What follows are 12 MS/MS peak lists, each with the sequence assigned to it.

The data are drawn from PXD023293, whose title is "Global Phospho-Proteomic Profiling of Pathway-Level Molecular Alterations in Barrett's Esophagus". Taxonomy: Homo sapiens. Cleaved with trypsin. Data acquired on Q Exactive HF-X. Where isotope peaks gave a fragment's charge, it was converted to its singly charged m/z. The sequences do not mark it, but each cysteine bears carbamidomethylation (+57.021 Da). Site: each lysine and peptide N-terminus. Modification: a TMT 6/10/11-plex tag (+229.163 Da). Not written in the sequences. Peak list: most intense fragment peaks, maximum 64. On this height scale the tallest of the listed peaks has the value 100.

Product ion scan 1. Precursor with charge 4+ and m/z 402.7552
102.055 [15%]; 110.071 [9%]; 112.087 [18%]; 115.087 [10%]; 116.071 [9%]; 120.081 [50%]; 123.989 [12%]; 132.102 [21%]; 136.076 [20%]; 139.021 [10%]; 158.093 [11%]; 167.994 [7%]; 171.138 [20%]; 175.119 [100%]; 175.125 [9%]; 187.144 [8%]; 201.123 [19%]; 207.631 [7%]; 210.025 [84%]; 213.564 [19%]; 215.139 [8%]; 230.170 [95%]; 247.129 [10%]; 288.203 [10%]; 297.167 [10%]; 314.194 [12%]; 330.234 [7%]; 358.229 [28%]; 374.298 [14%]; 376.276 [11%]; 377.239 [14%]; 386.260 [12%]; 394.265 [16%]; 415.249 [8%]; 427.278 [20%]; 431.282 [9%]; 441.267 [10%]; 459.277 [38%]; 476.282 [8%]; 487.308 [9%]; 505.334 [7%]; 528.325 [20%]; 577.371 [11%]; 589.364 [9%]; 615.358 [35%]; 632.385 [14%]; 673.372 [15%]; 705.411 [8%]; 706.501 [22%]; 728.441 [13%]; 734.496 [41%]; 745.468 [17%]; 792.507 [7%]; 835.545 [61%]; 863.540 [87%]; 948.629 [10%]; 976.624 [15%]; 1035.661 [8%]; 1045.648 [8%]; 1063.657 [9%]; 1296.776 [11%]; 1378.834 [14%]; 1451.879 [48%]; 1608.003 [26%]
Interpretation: FKELSTLRR 0.99
Theoretical neutral mass: 1606.9925 Da
From protein: Spectrin alpha chain, non-erythrocytic 1 (SPTAN1, Q13813)
Protein positions: 29-37
Peak labels: 102.055 (E immonium); 112.087 (R-NH3 immonium); 120.081 (F immonium); 158.093 (y1-NH3); 175.119 (y1); 187.144 (int. TL-CO); 201.123 (int. LS); 215.139 (int. TL); 230.170 (intact tag); 314.194 (y2-NH3); 377.239 (b1); 427.278 (y3-NH3); 487.308 (int. KE); 528.325 (y4-NH3); 615.358 (y5-NH3); 632.385 (y5); 706.501 (a2); 728.441 (y6-NH3); 734.496 (b2); 745.468 (y6); 835.545 (a3); 863.540 (b3); 948.629 (a4); 976.624 (b4); 1035.661 (a5); 1045.648 (b5-H2O); 1063.657 (b5); 1608.003 (precursor)

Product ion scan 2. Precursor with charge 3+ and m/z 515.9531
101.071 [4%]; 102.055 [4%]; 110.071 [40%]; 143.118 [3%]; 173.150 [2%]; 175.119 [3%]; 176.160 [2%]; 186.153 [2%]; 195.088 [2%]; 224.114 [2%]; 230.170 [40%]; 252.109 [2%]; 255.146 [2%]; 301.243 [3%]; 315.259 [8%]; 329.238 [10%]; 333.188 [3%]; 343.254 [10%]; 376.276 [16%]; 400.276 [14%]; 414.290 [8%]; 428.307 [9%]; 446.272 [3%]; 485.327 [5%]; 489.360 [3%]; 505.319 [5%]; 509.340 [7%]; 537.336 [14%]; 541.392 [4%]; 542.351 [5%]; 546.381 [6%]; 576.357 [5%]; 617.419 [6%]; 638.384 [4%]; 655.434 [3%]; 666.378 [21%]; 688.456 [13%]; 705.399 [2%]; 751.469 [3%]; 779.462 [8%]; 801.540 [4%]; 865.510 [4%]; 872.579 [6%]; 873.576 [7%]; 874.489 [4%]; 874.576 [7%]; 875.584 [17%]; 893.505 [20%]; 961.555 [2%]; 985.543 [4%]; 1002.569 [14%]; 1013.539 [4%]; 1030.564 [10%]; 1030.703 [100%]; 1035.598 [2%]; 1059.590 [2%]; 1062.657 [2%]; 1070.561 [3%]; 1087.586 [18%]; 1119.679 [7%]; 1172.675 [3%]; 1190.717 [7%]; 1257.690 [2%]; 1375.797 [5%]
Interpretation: VVIQSNDDIASR 0.90
Theoretical neutral mass: 1544.8361 Da
From protein: Ubiquitin carboxyl-terminal hydrolase 9X (USP9X, Q93008)
Protein positions: 777-788
Peak labels: 101.071 (Q immonium); 175.119 (y1); 230.170 (intact tag); 301.243 (a1); 329.238 (b1); 333.188 (y3); 428.307 (b2); 446.272 (y4); 541.392 (b3); 985.543 (b7)

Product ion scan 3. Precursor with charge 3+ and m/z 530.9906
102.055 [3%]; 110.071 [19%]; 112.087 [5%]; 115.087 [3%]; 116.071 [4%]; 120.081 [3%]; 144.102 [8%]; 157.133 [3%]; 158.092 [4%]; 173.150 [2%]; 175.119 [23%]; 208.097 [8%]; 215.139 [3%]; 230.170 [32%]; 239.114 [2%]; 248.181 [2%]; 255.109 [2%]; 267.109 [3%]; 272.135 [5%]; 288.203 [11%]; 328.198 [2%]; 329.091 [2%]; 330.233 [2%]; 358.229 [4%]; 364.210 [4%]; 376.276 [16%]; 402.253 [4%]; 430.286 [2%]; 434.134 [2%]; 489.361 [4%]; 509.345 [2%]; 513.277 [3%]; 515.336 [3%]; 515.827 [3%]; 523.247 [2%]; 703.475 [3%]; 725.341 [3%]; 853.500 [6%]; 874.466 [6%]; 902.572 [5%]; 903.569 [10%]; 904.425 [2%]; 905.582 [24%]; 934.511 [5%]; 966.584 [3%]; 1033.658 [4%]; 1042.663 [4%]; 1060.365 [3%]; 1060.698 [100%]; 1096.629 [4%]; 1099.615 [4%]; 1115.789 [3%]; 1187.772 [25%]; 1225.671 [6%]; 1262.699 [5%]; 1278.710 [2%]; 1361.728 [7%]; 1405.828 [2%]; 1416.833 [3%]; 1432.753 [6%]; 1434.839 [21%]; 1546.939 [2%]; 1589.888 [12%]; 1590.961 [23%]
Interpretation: TAISTNIKER 0.90
Theoretical neutral mass: 1589.9507 Da
From protein: 5-oxoprolinase (OPLAH, O14841)
Protein positions: 759-768
Peak labels: 102.055 (E immonium); 112.087 (R-NH3 immonium); 158.092 (y1-NH3); 175.119 (y1); 230.170 (intact tag); 402.253 (b2); 515.336 (b3); 1416.833 (b9); 1590.961 (precursor)

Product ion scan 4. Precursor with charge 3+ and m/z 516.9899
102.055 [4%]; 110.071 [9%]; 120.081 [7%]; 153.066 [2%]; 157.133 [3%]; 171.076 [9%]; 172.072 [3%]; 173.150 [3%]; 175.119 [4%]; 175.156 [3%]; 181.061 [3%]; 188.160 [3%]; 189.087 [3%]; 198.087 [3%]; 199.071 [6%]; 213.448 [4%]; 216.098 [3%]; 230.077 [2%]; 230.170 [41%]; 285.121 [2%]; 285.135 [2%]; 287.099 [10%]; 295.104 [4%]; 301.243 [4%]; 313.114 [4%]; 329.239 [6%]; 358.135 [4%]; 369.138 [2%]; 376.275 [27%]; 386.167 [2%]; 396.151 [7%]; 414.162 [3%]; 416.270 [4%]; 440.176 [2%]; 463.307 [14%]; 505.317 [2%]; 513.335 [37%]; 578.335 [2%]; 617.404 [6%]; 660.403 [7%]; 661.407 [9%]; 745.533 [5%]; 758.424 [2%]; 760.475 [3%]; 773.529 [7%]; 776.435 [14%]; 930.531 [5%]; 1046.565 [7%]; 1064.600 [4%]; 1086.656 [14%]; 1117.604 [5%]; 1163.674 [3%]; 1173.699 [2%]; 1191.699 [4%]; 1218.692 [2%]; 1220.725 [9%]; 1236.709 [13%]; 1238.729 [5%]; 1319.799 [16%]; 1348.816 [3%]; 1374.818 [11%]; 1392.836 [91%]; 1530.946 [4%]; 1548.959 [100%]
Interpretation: VSKPTDSK 0.99
Theoretical neutral mass: 1547.9491 Da
From protein: Aspartate--tRNA ligase, mitochondrial (DARS2, Q6PI48)
Protein positions: 633-640
Peak labels: 230.170 (intact tag); 301.243 (a1); 329.239 (b1); 376.275 (y1); 416.270 (b2); 463.307 (y2); 578.335 (y3); 745.533 (a3); 758.424 (y5-H2O); 773.529 (b3); 776.435 (y5); 1086.656 (b6); 1220.725 (y7); 1548.959 (precursor)

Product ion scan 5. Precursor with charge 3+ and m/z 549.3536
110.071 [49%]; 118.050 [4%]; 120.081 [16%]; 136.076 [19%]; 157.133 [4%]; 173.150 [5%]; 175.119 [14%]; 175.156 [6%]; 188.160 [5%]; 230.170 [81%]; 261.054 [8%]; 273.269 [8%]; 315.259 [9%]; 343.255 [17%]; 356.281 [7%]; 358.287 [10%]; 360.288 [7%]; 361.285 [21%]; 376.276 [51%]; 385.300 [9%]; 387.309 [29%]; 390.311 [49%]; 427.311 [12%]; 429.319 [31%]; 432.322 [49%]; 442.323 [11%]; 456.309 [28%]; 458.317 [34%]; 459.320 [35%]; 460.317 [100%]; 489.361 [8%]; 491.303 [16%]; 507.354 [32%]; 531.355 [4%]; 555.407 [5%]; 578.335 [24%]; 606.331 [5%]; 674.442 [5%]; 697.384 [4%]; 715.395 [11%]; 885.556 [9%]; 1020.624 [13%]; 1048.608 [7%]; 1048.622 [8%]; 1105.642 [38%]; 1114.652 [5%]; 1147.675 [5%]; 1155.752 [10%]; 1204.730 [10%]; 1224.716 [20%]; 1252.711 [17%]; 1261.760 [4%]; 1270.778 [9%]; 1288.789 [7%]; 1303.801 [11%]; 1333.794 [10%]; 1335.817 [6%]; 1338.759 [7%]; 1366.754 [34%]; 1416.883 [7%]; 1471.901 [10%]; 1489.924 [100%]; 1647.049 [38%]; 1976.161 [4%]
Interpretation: LVLQKDDK 0.90
Theoretical neutral mass: 1645.0383 Da
From protein: Dynamin-like GTPase OPA1, mitochondrial (OPA1, O60313)
Protein positions: 246-253
Peak labels: 230.170 (intact tag); 315.259 (a1); 343.255 (b1); 376.276 (y1); 442.323 (b2); 491.303 (y2); 555.407 (b3); 606.331 (y3); 1155.752 (b6); 1204.730 (y6); 1270.778 (b7); 1303.801 (y7)

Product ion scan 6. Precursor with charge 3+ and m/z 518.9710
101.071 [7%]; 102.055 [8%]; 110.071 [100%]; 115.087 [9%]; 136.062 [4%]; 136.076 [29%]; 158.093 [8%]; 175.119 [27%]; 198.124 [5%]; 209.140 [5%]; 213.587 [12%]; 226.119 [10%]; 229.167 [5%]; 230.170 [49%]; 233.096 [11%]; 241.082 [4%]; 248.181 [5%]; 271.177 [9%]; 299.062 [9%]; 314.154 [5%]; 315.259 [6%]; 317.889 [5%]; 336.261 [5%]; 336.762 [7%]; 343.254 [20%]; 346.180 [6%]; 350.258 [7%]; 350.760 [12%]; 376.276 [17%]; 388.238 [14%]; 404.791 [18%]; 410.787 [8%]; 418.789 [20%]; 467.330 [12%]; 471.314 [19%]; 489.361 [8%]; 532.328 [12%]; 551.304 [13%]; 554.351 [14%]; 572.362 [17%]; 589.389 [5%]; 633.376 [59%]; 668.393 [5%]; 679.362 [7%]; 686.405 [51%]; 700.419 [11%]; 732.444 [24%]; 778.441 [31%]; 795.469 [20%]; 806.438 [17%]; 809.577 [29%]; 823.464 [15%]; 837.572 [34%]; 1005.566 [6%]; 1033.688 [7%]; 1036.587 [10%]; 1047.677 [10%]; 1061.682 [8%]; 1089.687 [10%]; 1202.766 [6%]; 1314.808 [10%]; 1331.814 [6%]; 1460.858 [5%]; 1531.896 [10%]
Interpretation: LQTNHVTMLLR 0.99
Theoretical neutral mass: 1553.8915 Da
From protein: Ribosome quality control complex subunit NEMF (NEMF, O60524)
Protein positions: 401-411
Peak labels: 101.071 (Q immonium); 110.071 (H immonium); 158.093 (y1-NH3); 175.119 (y1); 230.170 (intact tag); 233.096 (int. TM); 271.177 (y2-NH3); 315.259 (a1); 343.254 (b1); 346.180 (int. TML); 471.314 (b2); 532.328 (y4); 554.351 (b3-H2O); 572.362 (b3); 633.376 (y5); 668.393 (b4-H2O); 686.405 (b4); 732.444 (y6); 795.469 (a5); 806.438 (b5-NH3); 823.464 (b5); 1005.566 (b7-H2O)

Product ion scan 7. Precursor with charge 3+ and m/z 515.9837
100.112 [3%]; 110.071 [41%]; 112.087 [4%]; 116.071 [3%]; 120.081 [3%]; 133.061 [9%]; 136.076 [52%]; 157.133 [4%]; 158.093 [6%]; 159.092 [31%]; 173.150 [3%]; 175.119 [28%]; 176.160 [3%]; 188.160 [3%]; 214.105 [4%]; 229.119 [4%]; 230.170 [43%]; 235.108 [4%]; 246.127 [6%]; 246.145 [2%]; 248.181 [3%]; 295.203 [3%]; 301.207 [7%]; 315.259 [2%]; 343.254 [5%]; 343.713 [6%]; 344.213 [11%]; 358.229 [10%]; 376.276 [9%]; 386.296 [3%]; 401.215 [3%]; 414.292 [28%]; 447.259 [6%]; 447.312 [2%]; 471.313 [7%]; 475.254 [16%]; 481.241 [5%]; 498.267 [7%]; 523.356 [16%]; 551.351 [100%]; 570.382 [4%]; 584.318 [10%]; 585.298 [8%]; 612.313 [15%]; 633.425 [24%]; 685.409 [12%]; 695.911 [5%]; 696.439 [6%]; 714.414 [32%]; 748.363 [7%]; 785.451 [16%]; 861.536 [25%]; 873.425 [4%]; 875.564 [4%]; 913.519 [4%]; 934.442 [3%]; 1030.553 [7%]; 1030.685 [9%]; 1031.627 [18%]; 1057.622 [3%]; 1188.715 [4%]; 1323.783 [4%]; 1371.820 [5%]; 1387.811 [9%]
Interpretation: QIVDLDTKR 0.98
Theoretical neutral mass: 1544.9292 Da
From protein: p53 and DNA damage-regulated protein 1 (PDRG1, Q9NUG6)
Protein positions: 29-37
Peak labels: 112.087 (R-NH3 immonium); 158.093 (y1-NH3); 175.119 (y1); 230.170 (intact tag); 358.229 (b1); 471.313 (b2); 570.382 (b3); 633.425 (y3); 685.409 (b4); 861.536 (y5); 913.519 (b6); 1057.622 (y7-H2O); 1188.715 (y8); 1371.820 (b8)

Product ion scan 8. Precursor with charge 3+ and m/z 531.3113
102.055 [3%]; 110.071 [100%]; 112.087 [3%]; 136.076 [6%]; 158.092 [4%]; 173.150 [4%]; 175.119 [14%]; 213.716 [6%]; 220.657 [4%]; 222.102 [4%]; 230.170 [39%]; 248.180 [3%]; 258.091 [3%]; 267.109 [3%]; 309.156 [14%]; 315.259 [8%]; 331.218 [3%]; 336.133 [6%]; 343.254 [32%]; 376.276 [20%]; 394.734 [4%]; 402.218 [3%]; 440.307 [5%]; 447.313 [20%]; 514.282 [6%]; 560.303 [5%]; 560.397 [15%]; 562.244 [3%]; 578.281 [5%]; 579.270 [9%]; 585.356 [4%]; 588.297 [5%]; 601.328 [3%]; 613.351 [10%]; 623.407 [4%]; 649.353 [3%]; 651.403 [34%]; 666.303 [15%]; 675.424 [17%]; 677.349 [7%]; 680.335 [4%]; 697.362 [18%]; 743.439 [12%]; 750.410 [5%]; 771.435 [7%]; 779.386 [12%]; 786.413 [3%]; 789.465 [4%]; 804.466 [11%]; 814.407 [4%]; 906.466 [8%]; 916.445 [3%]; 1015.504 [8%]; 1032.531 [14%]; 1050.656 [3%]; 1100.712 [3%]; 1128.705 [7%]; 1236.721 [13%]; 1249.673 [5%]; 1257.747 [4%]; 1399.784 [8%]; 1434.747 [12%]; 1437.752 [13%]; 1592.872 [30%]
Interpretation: LPPNHEDLAK 0.99
Theoretical neutral mass: 1590.9135 Da
From protein: Mast cell carboxypeptidase A (CPA3, P15088)
Protein positions: 320-329
Peak labels: 102.055 (E immonium); 110.071 (H immonium); 230.170 (intact tag); 267.109 (int. HE); 309.156 (int. PPN); 315.259 (a1); 343.254 (b1); 376.276 (y1); 394.734 (b5²⁺); 440.307 (b2); 447.313 (y2); 560.397 (y3); 623.407 (a4); 651.403 (b4); 675.424 (y4); 771.435 (b5-NH3); 804.466 (y5); 1015.504 (b7-NH3); 1032.531 (b7); 1249.673 (y9)

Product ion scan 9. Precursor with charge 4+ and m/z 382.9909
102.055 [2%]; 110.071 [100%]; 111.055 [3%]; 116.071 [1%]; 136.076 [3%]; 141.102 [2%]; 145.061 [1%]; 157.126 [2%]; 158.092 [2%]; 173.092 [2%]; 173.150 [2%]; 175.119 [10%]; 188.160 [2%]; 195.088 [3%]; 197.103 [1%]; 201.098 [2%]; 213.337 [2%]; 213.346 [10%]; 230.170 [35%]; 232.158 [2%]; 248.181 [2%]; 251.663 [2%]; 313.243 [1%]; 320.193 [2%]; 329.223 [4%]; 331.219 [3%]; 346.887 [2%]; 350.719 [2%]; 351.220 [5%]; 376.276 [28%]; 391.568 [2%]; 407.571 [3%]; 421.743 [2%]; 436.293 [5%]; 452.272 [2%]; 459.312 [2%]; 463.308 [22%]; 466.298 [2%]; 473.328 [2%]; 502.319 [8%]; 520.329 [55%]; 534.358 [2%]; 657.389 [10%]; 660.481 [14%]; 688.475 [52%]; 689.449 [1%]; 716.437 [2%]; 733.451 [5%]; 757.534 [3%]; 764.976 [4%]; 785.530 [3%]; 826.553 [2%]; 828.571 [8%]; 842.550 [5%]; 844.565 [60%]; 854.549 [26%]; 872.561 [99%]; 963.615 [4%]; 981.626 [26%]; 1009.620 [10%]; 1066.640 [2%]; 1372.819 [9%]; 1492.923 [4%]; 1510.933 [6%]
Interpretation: TKPSHGSK 0.99
Theoretical neutral mass: 1527.9342 Da
From protein: Protein ENL (MLLT1, Q03111)
Protein positions: 175-182
Peak labels: 110.071 (H immonium); 145.061 (int. GS); 195.088 (int. HG); 230.170 (intact tag); 232.158 (y2²⁺); 251.663 (y3-H2O²⁺); 320.193 (y4-H2O²⁺); 331.219 (b1); 376.276 (y1); 463.308 (y2); 502.319 (y3-H2O); 520.329 (y3); 657.389 (y4); 660.481 (a2); 688.475 (b2); 757.534 (a3); 764.976 (precursor²⁺); 785.530 (b3); 844.565 (a4); 854.549 (b4-H2O); 872.561 (b4); 981.626 (a5); 1009.620 (b5); 1066.640 (b6)

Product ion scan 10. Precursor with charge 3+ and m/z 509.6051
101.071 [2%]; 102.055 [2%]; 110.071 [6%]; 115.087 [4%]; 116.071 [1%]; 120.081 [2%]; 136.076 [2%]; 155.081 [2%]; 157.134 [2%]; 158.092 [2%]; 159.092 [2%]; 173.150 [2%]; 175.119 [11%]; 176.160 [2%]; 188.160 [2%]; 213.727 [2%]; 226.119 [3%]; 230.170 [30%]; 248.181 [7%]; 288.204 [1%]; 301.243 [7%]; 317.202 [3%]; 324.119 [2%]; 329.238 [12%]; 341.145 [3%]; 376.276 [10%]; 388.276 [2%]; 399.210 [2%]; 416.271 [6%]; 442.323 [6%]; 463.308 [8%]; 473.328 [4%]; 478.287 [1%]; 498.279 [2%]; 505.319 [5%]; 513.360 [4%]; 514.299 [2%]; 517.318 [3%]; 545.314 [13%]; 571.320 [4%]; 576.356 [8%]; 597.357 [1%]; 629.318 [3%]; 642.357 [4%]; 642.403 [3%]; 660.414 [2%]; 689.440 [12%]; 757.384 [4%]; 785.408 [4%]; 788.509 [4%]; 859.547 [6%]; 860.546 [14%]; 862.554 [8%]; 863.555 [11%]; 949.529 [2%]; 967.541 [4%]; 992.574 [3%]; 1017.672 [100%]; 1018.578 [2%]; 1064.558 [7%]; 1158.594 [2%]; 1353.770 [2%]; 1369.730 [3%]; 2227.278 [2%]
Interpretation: SVEPQDAGPLER 0.90
Theoretical neutral mass: 1525.7939 Da
From protein: Opioid growth factor receptor (OGFR, Q9NZT2)
Protein positions: 349-360
Peak labels: 101.071 (Q immonium); 102.055 (E immonium); 158.092 (y1-NH3); 175.119 (y1); 230.170 (intact tag); 317.202 (b1); 388.276 (a2); 416.271 (b2); 514.299 (y4); 517.318 (a3); 545.314 (b3); 571.320 (y5); 757.384 (y7)

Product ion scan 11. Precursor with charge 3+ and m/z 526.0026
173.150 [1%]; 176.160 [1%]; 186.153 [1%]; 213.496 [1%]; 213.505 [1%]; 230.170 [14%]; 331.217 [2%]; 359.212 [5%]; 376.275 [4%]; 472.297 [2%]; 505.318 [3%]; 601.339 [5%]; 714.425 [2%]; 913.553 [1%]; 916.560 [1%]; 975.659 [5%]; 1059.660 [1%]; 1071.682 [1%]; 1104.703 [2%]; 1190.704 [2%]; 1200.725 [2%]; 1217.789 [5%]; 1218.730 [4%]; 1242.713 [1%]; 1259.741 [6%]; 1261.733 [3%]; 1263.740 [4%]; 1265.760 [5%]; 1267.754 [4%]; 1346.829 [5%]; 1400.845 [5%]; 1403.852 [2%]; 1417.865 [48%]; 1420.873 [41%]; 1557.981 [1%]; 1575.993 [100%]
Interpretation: ELELKEK 0.85; ELEIKEK 0.05
Theoretical neutral mass: 1574.9852 Da
Peak labels for the first candidate: 230.170 (intact tag); 331.217 (a1); 359.212 (b1); 376.275 (y1); 472.297 (b2); 505.318 (y2); 601.339 (b3); 714.425 (b4); 975.659 (y4); 1071.682 (b5); 1104.703 (y5); 1200.725 (b6); 1217.789 (y6); 1575.993 (precursor)

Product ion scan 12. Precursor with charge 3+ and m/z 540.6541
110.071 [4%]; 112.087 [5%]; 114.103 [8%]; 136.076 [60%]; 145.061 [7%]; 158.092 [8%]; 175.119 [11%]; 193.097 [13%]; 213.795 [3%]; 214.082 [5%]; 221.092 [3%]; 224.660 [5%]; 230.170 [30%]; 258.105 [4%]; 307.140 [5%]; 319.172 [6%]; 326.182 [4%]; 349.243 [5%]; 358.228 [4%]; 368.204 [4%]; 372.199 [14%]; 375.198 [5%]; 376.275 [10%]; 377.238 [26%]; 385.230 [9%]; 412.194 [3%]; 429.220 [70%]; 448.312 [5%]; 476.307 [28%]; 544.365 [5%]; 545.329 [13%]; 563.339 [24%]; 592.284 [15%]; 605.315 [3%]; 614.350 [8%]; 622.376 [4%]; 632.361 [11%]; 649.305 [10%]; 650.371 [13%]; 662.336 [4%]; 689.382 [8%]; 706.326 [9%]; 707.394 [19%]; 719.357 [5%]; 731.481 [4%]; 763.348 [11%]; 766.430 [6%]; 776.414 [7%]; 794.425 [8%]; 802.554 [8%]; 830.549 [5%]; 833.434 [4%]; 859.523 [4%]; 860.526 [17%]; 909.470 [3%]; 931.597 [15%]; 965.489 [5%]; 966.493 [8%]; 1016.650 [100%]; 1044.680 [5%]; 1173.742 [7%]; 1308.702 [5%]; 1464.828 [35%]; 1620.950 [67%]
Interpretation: KSGVTIQESGR 0.90
Theoretical neutral mass: 1618.9408 Da
From protein: Isoform 2 of Synaptopodin-2 (SYNPO2, Q9UMS6-2)
Protein positions: 1078-1088
Peak labels: 112.087 (R-NH3 immonium); 158.092 (y1-NH3); 175.119 (y1); 230.170 (intact tag); 319.172 (y3); 731.481 (b3); 802.554 (a4); 830.549 (b4); 931.597 (b5); 1044.680 (b6)